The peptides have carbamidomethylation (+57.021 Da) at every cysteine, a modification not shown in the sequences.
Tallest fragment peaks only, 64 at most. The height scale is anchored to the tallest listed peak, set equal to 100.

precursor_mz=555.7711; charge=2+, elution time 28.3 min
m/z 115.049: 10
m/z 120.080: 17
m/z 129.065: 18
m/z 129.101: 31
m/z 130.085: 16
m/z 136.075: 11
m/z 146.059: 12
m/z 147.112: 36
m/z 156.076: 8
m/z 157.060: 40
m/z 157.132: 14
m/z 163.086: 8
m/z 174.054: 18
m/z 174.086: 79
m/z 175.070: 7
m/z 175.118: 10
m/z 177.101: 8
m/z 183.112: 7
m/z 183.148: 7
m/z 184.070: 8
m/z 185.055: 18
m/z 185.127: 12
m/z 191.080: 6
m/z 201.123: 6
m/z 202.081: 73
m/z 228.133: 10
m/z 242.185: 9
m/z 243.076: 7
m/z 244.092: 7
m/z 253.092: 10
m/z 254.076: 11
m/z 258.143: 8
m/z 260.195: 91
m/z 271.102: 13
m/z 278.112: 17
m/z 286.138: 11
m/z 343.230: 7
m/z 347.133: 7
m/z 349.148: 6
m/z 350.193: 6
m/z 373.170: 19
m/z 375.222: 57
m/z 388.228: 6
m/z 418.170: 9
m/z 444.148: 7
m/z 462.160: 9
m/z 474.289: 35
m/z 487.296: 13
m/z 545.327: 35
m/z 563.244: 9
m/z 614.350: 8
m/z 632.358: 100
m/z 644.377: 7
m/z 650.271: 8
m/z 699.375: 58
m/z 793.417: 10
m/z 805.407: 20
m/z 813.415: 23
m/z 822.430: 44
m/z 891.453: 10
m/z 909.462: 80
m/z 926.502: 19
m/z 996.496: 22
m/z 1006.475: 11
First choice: NSSW(+3.99)SAVDLK (very likely, 90%)
PTMs: oxidation to kynurenine on W4 | Elemental formula: C47H75N13O18 | Species: Flavobacterium johnsoniae | Residues whose order the peaks leave open: none
Ions assigned:
  147.112 y1+
  260.195 y2+
  375.222 y3+
  474.289 y4+
  545.327 y5+
  632.358 y6+
  822.430 y7+
  909.462 y8+
  996.496 y9+
  202.081 b2+
  129.101 y1-H2O+
  130.085 y1-NH3+
  242.185 y2-H2O+
  614.350 y6-H2O+
  805.407 y7-NH3+
  891.453 y8-H2O+
  184.070 b2-H2O+
  185.055 b2-NH3+
  271.102 b3-H2O+
  462.160 b4-NH3+
  174.086 a2+
  157.060 internal-SS-H2O
  175.070 internal-SS
  258.143 internal-SAV
  278.112 internal-SW(+3.99)
  286.138 internal-AVD
  349.148 internal-W(+3.99)SA
  373.170 internal-SAVD

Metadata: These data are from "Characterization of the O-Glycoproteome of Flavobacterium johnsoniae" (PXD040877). The sample analysed here came from Flavobacterium johnsoniae UW101. The study characterises the O-glycoproteome of the gliding Bacteroidota bacterium Flavobacterium johnsoniae, identifying glycosylation sites and the major glycan structure. Cells were fractionated into membrane (cell envelope), soluble and culture fluid fractions. Each fraction was separated by SDS-PAGE into 12 bands and analysed. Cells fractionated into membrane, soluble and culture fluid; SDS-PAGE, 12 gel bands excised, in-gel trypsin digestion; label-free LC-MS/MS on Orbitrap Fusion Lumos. Sample conditions: strain: UW101; material: soluble fraction; extract: SDS-PAGE gel bands, trypsin digest. Enzyme: trypsin. The mass spectrometer used for acquisition was Orbitrap Fusion Lumos.